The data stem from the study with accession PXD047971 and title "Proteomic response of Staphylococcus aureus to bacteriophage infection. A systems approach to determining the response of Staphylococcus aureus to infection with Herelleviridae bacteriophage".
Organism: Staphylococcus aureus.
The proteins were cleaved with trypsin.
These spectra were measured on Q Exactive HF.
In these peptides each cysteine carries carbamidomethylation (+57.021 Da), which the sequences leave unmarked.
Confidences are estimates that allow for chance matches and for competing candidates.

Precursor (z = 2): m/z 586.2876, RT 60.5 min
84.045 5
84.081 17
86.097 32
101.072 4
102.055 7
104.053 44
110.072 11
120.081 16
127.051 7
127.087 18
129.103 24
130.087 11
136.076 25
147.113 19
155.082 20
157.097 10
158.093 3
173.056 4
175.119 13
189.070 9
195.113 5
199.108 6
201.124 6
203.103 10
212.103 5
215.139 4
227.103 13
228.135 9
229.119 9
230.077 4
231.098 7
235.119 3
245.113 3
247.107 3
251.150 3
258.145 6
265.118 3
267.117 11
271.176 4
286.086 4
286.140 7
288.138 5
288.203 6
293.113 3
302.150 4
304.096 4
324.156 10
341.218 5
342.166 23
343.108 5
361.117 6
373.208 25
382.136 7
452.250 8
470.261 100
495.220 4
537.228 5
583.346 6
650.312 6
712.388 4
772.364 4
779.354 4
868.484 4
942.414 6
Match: GDMGVEIPPEK (prob. 99%)
PTMs: none; Elemental formula: C50H82N12O18S; Calculated mass: 1170.5591 Da; Precursor error: +1.3 ppm; Intensity explained: 61%; Cleavages seen: 8 of 10; Protein match: Pyruvate kinase (pyk, Q99TG5); Protein positions: 244-254; Taxon: Staphylococcus aureus; Observed mass: 1170.561 Da
Matched peaks: 147.113: y1 | 373.208: y3 | 470.261: y4 | 583.346: y5 | 712.388: y6 | 868.484: y8 | 173.056: b2 | 304.096: b3 | 361.117: b4 | 129.103: y1-H2O | 130.087: y1-NH3 | 258.145: y2-H2O | 452.250: y4-H2O | 286.086: b3-H2O | 343.108: b4-H2O | 157.097: internal-GV | 189.070: internal-MG | 195.113: internal-PP | 199.108: internal-PE-CO | 201.124: internal-VE-CO | 227.103: internal-PE | 229.119: internal-VE | 286.140: internal-GVE | 288.138: internal-MGV | 324.156: internal-PPE | 84.045: imm E-H2O | 84.081: imm K-NH3 | 86.097: imm L/I | 102.055: imm E | 104.053: imm M